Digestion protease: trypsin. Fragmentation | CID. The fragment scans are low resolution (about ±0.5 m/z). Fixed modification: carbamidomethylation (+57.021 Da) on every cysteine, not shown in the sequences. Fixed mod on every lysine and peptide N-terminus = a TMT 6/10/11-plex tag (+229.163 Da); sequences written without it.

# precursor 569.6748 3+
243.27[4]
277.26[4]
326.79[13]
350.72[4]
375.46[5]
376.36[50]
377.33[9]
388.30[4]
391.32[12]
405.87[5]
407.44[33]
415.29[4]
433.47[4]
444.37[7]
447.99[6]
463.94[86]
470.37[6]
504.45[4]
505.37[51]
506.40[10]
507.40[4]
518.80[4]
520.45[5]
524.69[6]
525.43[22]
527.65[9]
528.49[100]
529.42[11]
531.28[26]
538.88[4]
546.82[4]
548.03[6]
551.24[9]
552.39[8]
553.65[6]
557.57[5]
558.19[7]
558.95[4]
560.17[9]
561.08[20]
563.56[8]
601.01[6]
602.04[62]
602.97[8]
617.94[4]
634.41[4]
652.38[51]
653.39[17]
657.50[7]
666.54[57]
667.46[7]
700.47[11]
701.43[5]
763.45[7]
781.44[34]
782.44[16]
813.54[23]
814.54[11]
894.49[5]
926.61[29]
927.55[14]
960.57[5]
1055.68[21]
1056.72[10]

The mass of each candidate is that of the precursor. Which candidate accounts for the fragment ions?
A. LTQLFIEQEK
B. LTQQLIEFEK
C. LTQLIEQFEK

Answer B: LTQQLIEFEK. Count of matched b and y ions: 3 for A, 14 for B and 7 for C.

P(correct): 99%
Explained peaks: 326.79: y3^2+, 376.36: y1, 377.33: y1 isotope, 391.32: y4^2+, 407.44: b5^2+, 444.37: b2, 447.99: y5^2+, 463.94: b6^2+, 504.45: y6^2+, 505.37: y2, 506.40: y2 isotope, 528.49: b7^2+, 602.04: b8^2+, 634.41: y3-H2O, 652.38: y3, 653.39: y3 isotope, 657.50: b9-H2O^2+, 666.54: b9^2+, 700.47: b4, 701.43: b4 isotope, 763.45: y4-H2O, 781.44: y4, 782.44: y4 isotope, 813.54: b5, 814.54: b5 isotope, 894.49: y5, 926.61: b6, 927.55: b6 isotope, 1055.68: b7, 1056.72: b7 isotope